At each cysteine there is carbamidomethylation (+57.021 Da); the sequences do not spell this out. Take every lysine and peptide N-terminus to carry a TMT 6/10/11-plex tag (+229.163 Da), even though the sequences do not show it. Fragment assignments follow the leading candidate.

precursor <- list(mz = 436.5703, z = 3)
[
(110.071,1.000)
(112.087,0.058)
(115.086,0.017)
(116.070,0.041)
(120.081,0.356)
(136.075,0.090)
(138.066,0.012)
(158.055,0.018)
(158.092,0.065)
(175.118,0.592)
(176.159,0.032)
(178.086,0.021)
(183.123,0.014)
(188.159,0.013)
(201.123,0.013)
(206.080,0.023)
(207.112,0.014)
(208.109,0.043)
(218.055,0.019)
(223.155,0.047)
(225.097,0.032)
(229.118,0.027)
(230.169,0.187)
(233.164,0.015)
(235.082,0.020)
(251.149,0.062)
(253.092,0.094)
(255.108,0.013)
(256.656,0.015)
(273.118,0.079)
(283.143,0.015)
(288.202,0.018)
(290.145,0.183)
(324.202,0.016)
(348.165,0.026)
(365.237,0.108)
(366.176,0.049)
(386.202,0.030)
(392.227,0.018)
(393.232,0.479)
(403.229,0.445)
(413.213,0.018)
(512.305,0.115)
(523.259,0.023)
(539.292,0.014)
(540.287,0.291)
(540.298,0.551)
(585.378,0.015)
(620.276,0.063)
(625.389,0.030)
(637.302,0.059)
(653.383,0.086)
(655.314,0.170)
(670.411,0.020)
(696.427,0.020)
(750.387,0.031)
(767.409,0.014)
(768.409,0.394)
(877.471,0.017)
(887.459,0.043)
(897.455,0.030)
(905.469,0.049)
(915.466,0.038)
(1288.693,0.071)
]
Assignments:
175.118,y1
290.145,y2
403.229,y3
540.287,y4
655.314,y5
915.466,y7
393.232,b1
540.298,b2
653.383,b3
768.409,b4
905.469,b5
158.092,y1-NH3
273.118,y2-NH3
386.202,y3-NH3
523.259,y4-NH3
637.302,y5-H2O
897.455,y7-H2O
887.459,b5-H2O
365.237,a1
512.305,a2
625.389,a3
877.471,a5
201.123,int(LD-CO)
223.155,int(HL-CO)
225.097,int(DH-CO)
229.118,int(LD)
251.149,int(HL)
253.092,int(DH)
366.176,int(LDH)
110.071,imm(H)
112.087,imm(R-NH3)
120.081,imm(F)
136.075,imm(Y)
230.169,intact tag
Assignment: YFLDHLDR
Confidence: high
Other contenders: -
Calculated mass: 1306.6873 Da
Error: +1.4 ppm
Matched intensity: 90%
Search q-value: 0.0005
Source protein: Uncharacterized protein (NEMVEDRAFT_v1g234118, A7RKI8)
Location: 158-165
Observed mass: 1306.689 Da

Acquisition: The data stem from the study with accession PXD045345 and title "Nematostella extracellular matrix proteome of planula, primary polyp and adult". Taxon: Nematostella vectensis. Digested with trypsin. Acquired on Q Exactive.